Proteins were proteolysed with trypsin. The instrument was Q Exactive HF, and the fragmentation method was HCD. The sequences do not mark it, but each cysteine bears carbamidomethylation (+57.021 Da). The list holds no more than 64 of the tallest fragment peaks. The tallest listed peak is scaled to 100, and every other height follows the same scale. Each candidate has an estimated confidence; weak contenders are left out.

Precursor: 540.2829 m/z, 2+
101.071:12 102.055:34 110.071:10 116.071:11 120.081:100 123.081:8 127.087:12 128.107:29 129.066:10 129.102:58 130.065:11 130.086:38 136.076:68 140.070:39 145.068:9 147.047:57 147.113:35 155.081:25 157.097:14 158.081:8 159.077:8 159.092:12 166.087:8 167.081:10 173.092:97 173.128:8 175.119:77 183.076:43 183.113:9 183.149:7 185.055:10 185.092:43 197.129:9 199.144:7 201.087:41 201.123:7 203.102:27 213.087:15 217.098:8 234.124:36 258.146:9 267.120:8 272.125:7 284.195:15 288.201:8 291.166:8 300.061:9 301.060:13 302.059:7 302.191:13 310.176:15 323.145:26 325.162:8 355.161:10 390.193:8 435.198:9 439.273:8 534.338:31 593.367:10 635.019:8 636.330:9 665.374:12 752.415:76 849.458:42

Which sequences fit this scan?
#1 ETPSMFVLR	almost certain, 99%

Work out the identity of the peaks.
120.08  imm(F)
175.12  y1
752.42  y6
849.46  y7
102.06  a1
534.34  y4
203.10  a2
213.09  b2-H2O
665.37  y5
288.20  y2

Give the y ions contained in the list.
y1, y2, y4, y5, y6 and y7.